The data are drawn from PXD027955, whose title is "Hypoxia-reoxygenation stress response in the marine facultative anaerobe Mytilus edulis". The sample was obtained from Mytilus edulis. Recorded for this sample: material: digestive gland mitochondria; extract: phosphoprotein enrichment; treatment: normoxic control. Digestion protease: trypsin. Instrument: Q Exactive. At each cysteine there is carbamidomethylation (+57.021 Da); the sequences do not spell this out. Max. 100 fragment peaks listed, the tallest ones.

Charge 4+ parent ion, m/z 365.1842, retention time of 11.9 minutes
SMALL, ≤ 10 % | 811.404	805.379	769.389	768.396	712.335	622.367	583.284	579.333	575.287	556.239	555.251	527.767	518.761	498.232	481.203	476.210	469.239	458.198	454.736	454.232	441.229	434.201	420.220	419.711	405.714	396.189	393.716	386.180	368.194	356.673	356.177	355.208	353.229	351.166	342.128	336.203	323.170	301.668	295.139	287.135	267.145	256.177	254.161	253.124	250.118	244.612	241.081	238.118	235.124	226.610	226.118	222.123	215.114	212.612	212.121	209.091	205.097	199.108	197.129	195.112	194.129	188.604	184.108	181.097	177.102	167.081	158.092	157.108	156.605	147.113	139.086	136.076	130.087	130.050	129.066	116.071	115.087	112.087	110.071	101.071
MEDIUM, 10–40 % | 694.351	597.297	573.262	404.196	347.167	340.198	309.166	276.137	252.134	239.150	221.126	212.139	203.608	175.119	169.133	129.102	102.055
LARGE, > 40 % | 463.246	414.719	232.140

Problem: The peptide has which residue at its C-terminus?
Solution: The residue is arginine (R).

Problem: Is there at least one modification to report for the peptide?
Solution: Yep: oxidation on M1.

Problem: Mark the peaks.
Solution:
175.119 → y1
232.140 → y2
347.167 → y3
476.210 → y4
573.262 → y5
287.135 → y5²⁺
414.719 → y7²⁺
463.246 → y8²⁺
309.166 → y8³⁺
527.767 → y9²⁺
276.137 → b2
404.196 → b3
157.108 → y1-H2O
158.092 → y1-NH3
215.114 → y2-NH3
458.198 → y4-H2O
555.251 → y5-H2O
556.239 → y5-NH3
811.404 → y7-NH3
405.714 → y7-H2O²⁺
454.736 → y8-NH3²⁺
518.761 → y9-H2O²⁺
583.284 → y10-NH3²⁺
212.139 → b2-CH4SO
340.198 → b3-CH4SO
469.239 → b4-CH4SO
712.335 → b6-NH3
356.177 → b6-H2O²⁺
356.673 → b6-NH3²⁺
169.133 → internal PV-CO
197.129 → internal PV
254.161 → internal RP
256.177 → internal VR
342.128 → internal PED
353.229 → internal PVR
454.232 → internal QEPV
498.232 → internal RPED
694.351 → internal PVRPED
101.071 → Imm-Q
102.055 → Imm-E
112.087 → Imm-R-NH3

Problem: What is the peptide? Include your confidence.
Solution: M(ox)KQEPVRPEDGR - confident

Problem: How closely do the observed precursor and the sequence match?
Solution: Expected m/z 365.1846; deviation -1.1 ppm.

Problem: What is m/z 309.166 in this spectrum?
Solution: At m/z 309.166: y8³⁺, corresponding to the last 8 residues (PVRPEDGR), charge 3+.